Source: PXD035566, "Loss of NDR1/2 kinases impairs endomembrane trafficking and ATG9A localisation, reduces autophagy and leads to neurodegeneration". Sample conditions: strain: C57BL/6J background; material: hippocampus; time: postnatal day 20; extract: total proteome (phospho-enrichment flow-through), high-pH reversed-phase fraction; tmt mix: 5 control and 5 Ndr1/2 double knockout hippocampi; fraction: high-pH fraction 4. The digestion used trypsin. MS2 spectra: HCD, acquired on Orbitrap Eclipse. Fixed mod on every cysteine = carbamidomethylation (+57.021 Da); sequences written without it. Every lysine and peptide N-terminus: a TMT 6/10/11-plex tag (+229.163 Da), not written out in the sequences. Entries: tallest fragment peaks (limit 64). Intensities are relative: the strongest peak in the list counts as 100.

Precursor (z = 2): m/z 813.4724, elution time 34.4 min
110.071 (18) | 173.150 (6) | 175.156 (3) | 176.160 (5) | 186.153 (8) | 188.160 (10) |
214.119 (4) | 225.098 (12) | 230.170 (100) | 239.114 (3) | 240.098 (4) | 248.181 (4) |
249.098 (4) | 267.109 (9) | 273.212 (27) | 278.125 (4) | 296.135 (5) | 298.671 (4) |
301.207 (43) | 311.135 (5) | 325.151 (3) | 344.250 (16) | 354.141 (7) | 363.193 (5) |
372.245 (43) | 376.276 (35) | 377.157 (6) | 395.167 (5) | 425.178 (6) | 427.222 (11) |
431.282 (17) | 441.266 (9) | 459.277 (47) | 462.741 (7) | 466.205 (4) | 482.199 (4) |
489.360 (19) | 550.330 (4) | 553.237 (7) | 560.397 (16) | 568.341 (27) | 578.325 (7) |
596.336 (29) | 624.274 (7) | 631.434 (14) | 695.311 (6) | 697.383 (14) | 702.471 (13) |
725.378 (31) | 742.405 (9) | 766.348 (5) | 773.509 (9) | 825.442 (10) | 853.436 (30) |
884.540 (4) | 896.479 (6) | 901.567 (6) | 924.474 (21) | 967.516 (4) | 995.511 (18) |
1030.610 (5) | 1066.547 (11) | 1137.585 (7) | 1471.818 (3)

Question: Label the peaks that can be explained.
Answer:
* 376.28 = y1
* 489.36 = y2
* 560.40 = y3
* 631.43 = y4
* 702.47 = y5
* 773.51 = y6
* 901.57 = y7
* 1030.61 = y8
* 301.21 = b1
* 372.25 = b2
* 459.28 = b3
* 596.34 = b4
* 725.38 = b5
* 853.44 = b6
* 427.22 = b6++
* 924.47 = b7
* 462.74 = b7++
* 995.51 = b8
* 1066.55 = b9
* 1137.59 = b10
* 884.54 = y7-NH3
* 441.27 = b3-H2O
* 578.33 = b4-H2O
* 273.21 = a1
* 344.25 = a2
* 431.28 = a3
* 568.34 = a4
* 697.38 = a5
* 825.44 = a6
* 896.48 = a7
* 967.52 = a8
* 214.12 = int(AAA)
* 225.10 = int(SH)
* 239.11 = int(HE-CO)
* 249.10 = int(HE-H2O)
* 267.11 = int(HE)
* 278.13 = int(ASH-H2O)
* 296.14 = int(ASH)
* 354.14 = int(SHE)
* 377.16 = int(HEQ-H2O)
* 395.17 = int(HEQ)
* 425.18 = int(ASHE)
* 466.21 = int(HEQA)
* 482.20 = int(SHEQ)
* 110.07 = imm. H
* 230.17 = cleaved tag

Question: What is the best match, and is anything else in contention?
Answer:
#1 AASHEQAAAALK	99%

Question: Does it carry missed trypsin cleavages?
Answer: There are none.

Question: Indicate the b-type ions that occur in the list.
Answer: b1, b2, b3, b4, b5, b6, b7, b8, b9 and b10.

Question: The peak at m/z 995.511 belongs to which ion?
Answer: The annotation at m/z 995.511 is b8, which stands for the first 8 residues (AASHEQAA), charge 1+.

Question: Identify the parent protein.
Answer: Disks large homolog 1 (Dlg1, Q811D0), residues 522 to 533.